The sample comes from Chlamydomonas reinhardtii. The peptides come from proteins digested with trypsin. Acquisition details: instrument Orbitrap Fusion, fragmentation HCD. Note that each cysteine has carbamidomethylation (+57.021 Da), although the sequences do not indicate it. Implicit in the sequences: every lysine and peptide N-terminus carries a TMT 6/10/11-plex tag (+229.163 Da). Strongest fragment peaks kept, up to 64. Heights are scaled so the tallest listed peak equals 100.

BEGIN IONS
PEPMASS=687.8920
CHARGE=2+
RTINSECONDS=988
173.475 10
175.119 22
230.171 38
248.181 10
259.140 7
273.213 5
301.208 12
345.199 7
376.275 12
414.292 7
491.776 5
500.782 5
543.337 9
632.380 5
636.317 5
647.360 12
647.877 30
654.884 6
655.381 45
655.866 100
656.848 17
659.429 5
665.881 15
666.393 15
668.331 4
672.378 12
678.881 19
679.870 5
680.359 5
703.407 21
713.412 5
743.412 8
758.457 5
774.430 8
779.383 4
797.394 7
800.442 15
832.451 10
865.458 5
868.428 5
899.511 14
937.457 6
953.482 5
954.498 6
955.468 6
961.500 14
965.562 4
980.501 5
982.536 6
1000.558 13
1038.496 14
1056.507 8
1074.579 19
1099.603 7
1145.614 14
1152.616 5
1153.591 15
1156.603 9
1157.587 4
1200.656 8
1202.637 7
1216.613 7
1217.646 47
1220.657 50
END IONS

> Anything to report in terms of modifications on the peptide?
The answer is no.

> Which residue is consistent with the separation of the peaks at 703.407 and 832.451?
A gap of 129.044 fits glutamate (E), residue mass 129.043.

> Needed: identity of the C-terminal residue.
Arginine [R].

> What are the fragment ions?
cleaved tag (230.171); y1 (175.119); y7 (703.407); y10 (1074.579); precursor-H2O²⁺ (678.881); b6 (800.442); y9 (961.500); b7 (899.511); b8 (1000.558); b1 (301.208); b4 (672.378); y8 (832.451); b3 (543.337); b10 (1200.656); b5 (743.412); y2-NH3 (259.140); b9 (1099.603); b2 (414.292); b8-H2O (982.536); a1 (273.213); y6 (632.380)

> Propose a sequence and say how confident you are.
{"ALEEAGVTVTR": "near certain"}

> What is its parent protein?
Succinate--CoA ligase [ADP-forming] subunit alpha, mitochondrial (CHLRE_03g193850v5, A8IWJ8), residues 300 to 310.

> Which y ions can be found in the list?
y1, y6, y7, y8, y9 and y10.

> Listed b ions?
b1, b2, b3, b4, b5, b6, b7, b8, b9 and b10.

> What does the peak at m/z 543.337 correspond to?
The peak at m/z 543.337 is assigned to b3, which represents the first 3 residues (ALE), charge 1+.